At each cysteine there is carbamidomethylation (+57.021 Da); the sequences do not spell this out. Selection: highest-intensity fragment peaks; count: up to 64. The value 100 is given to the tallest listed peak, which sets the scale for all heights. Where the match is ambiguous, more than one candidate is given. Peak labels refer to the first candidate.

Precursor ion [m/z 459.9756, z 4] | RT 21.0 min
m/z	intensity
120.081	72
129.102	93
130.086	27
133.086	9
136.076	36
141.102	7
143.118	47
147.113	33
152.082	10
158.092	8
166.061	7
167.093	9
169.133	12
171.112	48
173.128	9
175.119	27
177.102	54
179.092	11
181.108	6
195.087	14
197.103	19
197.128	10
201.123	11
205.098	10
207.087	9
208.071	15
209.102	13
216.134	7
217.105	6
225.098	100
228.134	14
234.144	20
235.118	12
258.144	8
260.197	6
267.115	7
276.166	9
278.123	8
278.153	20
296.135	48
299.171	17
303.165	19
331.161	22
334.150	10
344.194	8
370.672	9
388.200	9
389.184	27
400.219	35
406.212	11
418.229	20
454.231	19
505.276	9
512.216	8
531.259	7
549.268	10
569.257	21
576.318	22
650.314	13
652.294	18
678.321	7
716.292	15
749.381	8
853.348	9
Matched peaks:
ion	m/z
y1+	147.113
y2+	278.153
y3+	406.212
y4+	505.276
y5+	576.318
b2+	225.098
b3+	296.135
y1-H2O+	129.102
y1-NH3+	130.086
y3-H2O+	388.200
y3-NH3+	389.184
b2-H2O+	207.087
b3-H2O+	278.123
a2+	197.103
SGI internal	258.144
AVQ internal	299.171
Y immonium	136.076
Top candidate: SHAPYSHSHSGIAVQMK 90%
Modifications: none
Molecular formula: C79H121N25O24S
Intensity explained: 40%
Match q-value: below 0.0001
Measured neutral mass: 1835.873 Da

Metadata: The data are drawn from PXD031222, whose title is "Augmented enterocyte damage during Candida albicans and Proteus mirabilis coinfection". The study's record names Candida albicans and Proteus mirabilis HI4320. Recorded for this sample: strain: HI4320; medium: KBM cell culture medium; treatment: none (unconditioned medium); time: 5 h. Enzyme used for proteolysis: trypsin. Run on Q Exactive HF.